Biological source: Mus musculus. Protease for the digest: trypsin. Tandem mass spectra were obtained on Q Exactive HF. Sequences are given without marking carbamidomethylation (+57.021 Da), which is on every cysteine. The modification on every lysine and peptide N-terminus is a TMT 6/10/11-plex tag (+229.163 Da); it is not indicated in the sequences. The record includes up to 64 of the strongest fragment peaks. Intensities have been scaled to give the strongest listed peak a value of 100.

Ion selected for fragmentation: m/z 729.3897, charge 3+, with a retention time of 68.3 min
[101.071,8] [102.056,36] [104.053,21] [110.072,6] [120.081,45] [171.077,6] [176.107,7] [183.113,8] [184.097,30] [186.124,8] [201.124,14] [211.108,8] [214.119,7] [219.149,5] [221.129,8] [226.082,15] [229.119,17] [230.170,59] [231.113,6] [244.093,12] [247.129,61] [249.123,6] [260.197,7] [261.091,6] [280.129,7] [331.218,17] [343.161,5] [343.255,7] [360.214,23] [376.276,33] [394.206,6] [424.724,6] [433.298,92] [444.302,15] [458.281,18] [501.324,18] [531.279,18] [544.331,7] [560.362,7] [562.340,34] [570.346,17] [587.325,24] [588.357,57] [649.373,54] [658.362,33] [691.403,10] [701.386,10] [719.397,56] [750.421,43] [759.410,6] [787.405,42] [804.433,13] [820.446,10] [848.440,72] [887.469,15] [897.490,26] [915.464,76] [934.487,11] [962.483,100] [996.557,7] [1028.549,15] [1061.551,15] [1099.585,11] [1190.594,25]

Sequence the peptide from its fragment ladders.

The precursor's neutral mass is 2185.147 Da, given m/z 729.3897 and charge 3+.

Reading the y ions from the C-terminus, with water plus a proton (19.018) as the start:
y1 376.276: +357.258 = K(+229.16)
y2 433.298: +57.022 = G
y3 562.340: +129.042 = E
y4 649.373: +87.033 = S
y5 750.421: +101.048 = T
y6 897.490: +147.069 = F
y7 996.557: +99.067 = V
The gap from the last y ion to the whole peptide (MH+) is 1189.60, which corresponds to an unassigned stretch

b ions, from the N-terminus, starting at a proton (1.007):
b1 331.218: +330.211 = T with the terminal +229.16
b2 444.302: +113.084 = L/I
b3 501.324: +57.022 = G
b4 588.357: +87.033 = S
b5 719.397: +131.040 = M
b6 848.440: +129.043 = E
b7 962.483: +114.043 = N
b8 1061.551: +99.068 = V
b9 1190.594: +129.043 = E

Spectrum assigned to TIGSMENVEVFTSEGK (calc. 2185.134 Da). Caveat: nothing in these steps tells L from I.

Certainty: 99%
Peak assignments:
ion	m/z
imm E	102.056
imm M	104.053
imm F	120.081
internal-NV-28	186.124
internal-VE-28	201.124
internal-VE-18	211.108
internal-NV	214.119
internal-FT-28	221.129
internal-EN-18	226.082
internal-VE	229.119
intact tag	230.170
internal-FT-18	231.113
internal-EN	244.093
internal-FT	249.123
internal-ME	261.091
b1	331.218
internal-ENV	343.161
y1	376.276
y2	433.298
b2	444.302
b3	501.324
y3-18	544.331
a4	560.362
y3	562.340
b4-18	570.346
b4	588.357
y4	649.373
a5	691.403
b5-18	701.386
b5	719.397
y5	750.421
a6	820.446
b6	848.440
y6	897.490
a7	934.487
b7	962.483
y7	996.557
b8	1061.551
b9	1190.594